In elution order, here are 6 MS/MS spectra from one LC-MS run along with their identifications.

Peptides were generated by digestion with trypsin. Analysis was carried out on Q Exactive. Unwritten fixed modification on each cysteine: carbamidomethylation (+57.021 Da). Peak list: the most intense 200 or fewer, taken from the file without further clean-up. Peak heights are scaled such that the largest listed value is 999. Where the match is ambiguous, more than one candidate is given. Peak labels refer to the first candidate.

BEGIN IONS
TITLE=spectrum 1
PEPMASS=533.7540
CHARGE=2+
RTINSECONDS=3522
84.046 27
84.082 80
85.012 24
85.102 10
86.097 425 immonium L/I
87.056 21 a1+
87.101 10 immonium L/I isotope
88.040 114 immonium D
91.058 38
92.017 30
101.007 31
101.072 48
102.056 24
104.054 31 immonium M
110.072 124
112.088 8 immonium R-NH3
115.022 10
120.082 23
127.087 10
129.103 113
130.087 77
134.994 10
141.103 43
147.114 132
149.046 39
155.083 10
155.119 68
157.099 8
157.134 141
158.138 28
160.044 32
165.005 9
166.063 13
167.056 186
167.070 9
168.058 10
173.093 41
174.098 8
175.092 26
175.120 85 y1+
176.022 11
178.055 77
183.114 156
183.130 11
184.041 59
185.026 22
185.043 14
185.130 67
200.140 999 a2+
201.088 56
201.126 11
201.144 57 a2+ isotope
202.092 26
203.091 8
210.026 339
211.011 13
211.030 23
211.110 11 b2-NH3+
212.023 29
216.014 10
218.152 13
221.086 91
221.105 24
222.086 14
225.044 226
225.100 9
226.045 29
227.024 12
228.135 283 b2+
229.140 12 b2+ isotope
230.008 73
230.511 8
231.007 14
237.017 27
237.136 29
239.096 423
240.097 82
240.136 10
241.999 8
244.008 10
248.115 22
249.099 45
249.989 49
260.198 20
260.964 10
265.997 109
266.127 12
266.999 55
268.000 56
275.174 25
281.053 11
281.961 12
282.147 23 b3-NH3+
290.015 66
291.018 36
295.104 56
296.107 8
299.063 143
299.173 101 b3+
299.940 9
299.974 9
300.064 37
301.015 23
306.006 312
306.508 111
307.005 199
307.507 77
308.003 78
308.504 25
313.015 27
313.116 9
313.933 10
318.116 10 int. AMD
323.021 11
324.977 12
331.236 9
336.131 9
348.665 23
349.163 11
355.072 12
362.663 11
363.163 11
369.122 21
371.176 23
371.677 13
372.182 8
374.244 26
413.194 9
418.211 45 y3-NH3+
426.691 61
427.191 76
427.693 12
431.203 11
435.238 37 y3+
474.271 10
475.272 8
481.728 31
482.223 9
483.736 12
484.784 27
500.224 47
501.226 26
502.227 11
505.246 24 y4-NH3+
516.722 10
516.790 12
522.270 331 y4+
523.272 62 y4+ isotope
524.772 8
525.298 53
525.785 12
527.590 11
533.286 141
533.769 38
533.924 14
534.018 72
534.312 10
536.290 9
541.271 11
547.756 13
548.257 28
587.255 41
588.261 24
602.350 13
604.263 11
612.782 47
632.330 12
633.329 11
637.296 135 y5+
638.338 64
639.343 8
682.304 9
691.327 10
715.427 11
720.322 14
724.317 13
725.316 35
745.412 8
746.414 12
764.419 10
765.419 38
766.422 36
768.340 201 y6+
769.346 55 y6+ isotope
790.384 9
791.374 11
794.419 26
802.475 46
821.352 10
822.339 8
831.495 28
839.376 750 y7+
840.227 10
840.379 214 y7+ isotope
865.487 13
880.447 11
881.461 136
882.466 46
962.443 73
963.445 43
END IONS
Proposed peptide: NIAMDSPYR
Probability: 0.99
Competing matches: n/a
Chemical formula: C45H71N13O15S
Calculated mass: 1065.4913 Da
Cleavages seen: 6 of 8

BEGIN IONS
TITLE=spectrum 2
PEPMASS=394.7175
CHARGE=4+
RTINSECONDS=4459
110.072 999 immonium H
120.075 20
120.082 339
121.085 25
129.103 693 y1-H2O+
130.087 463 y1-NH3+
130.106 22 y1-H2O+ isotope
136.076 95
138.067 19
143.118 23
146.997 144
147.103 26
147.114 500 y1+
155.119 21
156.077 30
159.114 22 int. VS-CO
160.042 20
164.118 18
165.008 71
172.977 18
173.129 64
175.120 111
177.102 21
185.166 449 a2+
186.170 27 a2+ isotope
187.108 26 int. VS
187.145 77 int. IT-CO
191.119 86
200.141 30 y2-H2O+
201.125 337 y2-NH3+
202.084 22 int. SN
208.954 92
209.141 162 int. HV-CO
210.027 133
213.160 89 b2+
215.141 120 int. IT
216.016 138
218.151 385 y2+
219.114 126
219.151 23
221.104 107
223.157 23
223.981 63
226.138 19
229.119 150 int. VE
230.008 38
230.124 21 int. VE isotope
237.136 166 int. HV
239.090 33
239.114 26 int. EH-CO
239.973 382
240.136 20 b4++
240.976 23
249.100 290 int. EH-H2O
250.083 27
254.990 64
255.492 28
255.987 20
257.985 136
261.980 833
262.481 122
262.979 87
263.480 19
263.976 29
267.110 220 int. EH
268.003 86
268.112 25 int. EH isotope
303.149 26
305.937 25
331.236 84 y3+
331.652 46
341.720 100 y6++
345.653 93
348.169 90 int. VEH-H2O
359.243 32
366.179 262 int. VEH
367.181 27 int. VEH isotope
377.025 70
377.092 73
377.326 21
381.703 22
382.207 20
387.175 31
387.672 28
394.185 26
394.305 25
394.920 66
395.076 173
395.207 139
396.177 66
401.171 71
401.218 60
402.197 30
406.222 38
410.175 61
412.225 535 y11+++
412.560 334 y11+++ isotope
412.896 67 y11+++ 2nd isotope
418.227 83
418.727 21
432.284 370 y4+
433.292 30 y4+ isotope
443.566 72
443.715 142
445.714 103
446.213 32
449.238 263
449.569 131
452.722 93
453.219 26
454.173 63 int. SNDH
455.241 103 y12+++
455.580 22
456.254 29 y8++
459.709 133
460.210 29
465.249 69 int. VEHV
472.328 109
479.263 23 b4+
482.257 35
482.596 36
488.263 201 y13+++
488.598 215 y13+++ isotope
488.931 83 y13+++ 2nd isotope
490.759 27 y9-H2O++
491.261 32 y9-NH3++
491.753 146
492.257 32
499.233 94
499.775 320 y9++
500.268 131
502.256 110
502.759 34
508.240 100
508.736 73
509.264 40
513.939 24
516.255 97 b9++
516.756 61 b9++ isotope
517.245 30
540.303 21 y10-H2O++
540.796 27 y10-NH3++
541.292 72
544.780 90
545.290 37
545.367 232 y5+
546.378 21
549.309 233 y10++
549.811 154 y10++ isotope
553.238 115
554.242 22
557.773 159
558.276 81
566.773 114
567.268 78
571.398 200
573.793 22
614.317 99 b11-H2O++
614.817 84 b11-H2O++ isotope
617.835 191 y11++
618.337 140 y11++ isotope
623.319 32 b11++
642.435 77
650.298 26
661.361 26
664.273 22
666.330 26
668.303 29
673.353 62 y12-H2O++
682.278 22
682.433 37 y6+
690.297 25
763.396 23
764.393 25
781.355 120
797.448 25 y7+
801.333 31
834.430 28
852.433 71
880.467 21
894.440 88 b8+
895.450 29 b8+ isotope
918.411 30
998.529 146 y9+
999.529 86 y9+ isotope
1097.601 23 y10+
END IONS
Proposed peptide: LVEHVSNDHITLAK
Probability: 0.99
Competing matches: n/a
Chemical formula: C69H114N20O22
Calculated mass: 1574.8417 Da
Cleavages seen: 13 of 13
Looks chimeric with: FAVLLAR, charge 2, m/z 395.25; its peaks: y1+ 175.120, b2+ 219.114, y3+ 359.243, y4+ 472.328, y5+ 571.398, y6+ 642.435

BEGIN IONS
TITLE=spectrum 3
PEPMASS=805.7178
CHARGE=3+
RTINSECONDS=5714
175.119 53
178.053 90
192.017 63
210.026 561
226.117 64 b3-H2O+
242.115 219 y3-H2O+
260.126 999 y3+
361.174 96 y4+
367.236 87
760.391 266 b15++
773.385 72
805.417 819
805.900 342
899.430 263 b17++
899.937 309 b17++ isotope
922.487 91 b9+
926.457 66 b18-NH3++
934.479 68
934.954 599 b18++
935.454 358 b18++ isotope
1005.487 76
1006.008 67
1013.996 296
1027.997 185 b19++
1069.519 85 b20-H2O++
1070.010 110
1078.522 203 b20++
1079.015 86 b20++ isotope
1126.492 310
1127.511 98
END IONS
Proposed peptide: GSVLGNTHRPQVTGDYDAWTPGS
Probability: 0.90
Competing matches: n/a
Chemical formula: C104H155N31O36
Calculated mass: 2414.1251 Da
Cleavages seen: 6 of 22

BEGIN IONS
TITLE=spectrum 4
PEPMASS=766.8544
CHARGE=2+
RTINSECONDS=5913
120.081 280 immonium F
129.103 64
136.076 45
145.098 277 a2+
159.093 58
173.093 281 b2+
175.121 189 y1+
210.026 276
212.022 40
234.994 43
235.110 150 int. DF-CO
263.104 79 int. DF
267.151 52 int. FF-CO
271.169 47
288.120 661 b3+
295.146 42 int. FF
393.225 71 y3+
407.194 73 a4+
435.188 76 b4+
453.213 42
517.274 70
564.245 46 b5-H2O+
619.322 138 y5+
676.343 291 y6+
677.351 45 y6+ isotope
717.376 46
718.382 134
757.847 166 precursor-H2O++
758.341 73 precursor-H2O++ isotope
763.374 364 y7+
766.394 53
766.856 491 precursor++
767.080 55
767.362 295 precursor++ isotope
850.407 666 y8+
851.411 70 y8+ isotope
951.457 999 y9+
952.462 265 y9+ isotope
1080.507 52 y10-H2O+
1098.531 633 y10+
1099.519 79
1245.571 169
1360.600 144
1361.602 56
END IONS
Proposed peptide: TADFFTSSGPEAFR
Probability: 0.99
Competing matches: n/a
Chemical formula: C69H97N17O23
Calculated mass: 1531.6943 Da
Cleavages seen: 10 of 13

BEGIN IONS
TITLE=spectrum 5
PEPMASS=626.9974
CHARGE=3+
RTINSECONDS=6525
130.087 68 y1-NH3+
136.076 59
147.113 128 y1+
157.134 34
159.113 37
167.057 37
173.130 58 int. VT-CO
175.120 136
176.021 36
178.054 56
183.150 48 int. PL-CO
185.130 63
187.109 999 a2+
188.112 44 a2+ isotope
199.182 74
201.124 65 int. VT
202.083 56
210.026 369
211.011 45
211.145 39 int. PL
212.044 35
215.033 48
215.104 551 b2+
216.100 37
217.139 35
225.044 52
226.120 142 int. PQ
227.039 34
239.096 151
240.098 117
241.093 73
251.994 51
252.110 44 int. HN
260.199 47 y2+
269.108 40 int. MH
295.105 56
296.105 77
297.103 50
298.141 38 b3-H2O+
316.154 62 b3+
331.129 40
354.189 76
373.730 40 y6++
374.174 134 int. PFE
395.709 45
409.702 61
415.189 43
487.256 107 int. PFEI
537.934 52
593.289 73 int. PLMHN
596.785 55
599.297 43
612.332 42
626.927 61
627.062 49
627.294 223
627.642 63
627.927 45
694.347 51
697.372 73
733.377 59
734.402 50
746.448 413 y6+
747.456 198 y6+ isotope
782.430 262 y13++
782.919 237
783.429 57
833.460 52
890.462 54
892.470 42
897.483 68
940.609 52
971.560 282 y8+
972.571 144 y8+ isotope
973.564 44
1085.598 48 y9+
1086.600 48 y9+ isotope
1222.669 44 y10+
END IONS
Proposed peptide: DVTPLMHNPQPFEILK
Probability: 0.99
Competing matches: n/a
Chemical formula: C86H135N21O24S
Calculated mass: 1877.9710 Da
Cleavages seen: 8 of 15

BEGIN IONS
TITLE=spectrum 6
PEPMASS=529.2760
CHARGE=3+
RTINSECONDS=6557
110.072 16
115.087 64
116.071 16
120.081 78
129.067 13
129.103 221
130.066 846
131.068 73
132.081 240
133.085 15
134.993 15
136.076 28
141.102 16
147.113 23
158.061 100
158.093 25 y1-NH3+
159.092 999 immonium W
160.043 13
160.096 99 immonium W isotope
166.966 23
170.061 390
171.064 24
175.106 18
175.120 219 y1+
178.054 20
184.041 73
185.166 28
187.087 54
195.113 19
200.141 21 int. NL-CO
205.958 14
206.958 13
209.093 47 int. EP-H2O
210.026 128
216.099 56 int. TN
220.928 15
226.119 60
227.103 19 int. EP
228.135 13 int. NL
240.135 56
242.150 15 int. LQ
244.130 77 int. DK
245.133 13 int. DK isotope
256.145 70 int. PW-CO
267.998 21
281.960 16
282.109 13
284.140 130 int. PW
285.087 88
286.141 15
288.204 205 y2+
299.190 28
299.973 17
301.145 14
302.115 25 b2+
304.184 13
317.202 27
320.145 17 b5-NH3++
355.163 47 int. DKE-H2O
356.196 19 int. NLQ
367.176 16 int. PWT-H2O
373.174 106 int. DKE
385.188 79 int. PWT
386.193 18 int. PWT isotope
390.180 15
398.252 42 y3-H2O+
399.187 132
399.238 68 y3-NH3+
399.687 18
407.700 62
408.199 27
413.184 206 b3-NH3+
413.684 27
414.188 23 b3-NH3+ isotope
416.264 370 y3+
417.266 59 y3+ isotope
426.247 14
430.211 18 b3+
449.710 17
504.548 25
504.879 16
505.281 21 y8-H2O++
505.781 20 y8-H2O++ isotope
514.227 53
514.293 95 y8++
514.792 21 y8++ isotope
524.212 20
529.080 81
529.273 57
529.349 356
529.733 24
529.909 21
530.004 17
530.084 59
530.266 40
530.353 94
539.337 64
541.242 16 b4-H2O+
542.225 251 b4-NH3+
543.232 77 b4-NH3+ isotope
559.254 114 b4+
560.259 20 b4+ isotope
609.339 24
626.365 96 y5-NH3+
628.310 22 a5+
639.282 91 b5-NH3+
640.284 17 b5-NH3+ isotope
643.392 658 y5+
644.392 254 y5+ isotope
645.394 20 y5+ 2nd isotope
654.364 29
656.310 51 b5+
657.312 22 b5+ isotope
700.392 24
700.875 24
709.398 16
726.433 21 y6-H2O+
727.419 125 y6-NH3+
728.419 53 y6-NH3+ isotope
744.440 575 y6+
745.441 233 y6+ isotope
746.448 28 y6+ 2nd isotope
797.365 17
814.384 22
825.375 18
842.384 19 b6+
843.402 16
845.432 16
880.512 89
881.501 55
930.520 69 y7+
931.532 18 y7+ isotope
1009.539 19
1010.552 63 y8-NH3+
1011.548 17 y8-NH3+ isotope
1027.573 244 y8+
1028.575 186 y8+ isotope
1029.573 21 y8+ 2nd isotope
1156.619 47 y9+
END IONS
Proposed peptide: WDKEPWTNLQLR
Probability: 0.99
Competing matches: n/a
Chemical formula: C73H108N20O20
Calculated mass: 1584.8049 Da
Cleavages seen: 9 of 11